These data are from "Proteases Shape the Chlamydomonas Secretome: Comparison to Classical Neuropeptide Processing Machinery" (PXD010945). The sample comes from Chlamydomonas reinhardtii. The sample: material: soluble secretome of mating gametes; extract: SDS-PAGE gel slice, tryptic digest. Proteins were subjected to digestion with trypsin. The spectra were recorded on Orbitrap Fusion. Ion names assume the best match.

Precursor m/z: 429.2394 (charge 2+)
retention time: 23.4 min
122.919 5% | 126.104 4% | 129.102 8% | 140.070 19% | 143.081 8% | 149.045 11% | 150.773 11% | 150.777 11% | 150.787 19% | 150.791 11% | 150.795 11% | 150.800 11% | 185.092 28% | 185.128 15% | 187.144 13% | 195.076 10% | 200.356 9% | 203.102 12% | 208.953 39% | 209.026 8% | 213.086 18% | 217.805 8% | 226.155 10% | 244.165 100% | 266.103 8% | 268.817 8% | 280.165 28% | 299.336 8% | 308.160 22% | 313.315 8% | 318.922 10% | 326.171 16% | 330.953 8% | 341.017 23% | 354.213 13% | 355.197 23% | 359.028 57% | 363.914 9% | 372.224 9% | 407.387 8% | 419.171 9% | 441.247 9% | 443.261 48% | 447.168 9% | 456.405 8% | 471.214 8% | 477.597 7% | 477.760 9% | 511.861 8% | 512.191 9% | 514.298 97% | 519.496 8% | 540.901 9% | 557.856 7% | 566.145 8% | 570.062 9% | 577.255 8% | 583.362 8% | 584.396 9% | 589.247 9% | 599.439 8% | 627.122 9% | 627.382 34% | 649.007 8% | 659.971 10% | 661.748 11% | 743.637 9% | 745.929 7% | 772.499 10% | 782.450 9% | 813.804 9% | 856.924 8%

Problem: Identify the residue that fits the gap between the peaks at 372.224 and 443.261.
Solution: Here the gap is 71.037, a match for alanine (A) with its residue mass of 71.037.

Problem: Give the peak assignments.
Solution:
244.165,y2 +PK
372.224,y3 +Q
443.261,y4 +A
514.298,y5 +A
627.382,y6 +L
129.102,y1-H2O
226.155,y2-H2O
354.213,y3-H2O
355.197,y3-NH3
213.086,b2-H2O
326.171,b3-H2O
203.102,a2

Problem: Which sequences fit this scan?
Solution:
#1 ETLAAQPK (0.99)

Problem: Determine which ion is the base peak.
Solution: Assignment for m/z 244.165: y2, i.e. the last 2 residues (PK), charge 1+.